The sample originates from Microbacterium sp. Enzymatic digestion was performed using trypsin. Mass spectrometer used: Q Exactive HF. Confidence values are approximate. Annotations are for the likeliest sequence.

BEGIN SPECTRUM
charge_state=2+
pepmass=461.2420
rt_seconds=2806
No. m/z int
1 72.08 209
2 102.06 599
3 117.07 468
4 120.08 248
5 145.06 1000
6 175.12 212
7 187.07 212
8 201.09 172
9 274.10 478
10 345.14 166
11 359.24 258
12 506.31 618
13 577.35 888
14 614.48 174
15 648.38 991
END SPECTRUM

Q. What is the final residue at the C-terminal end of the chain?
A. R, that is, arginine.

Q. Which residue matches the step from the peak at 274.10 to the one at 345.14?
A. Observed difference: 71.04. Matching residue: alanine (A). Residue mass: 71.04.

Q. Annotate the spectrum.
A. 175.12 = y1; 359.24 = y3; 506.31 = y4; 577.35 = y5; 648.38 = y6; 145.06 = b2; 274.10 = b3; 345.14 = b4; 117.07 = a2; 187.07 = internal GE; 201.09 = internal EA; 102.06 = imm E; 120.08 = imm F

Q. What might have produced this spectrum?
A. SGEAAFAIR 99%

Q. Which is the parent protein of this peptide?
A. TPM domain-containing protein (PWF71_10320, A0AAJ5V928, Microbacterium maritypicum), residues 392 to 400; it is shared, with other genes numbering 2.

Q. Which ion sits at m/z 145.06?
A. The peak at m/z 145.06 belongs to b2, i.e. the first 2 residues (SG), charge 1+.

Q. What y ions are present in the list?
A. y1, y3, y4, y5 and y6.